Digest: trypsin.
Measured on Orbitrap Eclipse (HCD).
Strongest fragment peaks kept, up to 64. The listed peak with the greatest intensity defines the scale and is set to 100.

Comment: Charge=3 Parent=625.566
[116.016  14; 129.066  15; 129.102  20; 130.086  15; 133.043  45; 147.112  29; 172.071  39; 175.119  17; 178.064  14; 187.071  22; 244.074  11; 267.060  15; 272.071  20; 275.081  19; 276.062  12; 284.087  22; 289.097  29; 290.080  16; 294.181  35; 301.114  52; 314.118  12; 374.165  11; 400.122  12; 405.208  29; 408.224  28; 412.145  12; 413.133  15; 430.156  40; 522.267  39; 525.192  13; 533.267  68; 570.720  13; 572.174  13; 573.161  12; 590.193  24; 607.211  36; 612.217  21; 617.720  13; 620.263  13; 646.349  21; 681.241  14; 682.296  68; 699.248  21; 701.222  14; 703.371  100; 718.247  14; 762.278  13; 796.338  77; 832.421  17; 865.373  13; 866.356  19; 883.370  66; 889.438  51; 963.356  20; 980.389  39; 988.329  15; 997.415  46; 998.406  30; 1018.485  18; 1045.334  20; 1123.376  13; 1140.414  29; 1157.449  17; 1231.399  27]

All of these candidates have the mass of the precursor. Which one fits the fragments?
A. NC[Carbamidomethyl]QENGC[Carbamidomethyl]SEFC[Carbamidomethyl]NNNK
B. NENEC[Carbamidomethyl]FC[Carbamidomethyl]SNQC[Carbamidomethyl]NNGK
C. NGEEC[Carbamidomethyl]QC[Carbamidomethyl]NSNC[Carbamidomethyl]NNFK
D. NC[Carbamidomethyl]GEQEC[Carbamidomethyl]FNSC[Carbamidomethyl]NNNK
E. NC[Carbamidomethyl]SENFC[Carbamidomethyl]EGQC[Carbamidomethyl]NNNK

Answer C: NGEEC[Carbamidomethyl]QC[Carbamidomethyl]NSNC[Carbamidomethyl]NNFK.

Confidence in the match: 99%
Fragment annotation: y1-H2O 129.10 | y1-NH3 130.09 | imm C(cam) 133.04 | y1 147.11 | b2 172.07 | int. GE 187.07 | int. EC[Carbamidomethyl]-H2O 272.07 | int. C[Carbamidomethyl]N 275.08 | b3-NH3 284.09 | int. C[Carbamidomethyl]Q 289.10 | int. EC[Carbamidomethyl] 290.08 | y2 294.18 | b3 301.11 | y3 408.22 | b4-H2O 412.15 | b4-NH3 413.13 | b4 430.16 | y4 522.27 | b5-H2O 572.17 | b5-NH3 573.16 | b5 590.19 | y5 682.30 | b6-NH3 701.22 | b6 718.25 | y6 796.34 | y7 883.37 | y8-NH3 980.39 | y8 997.42 | y9-NH3 1140.41 | y9 1157.45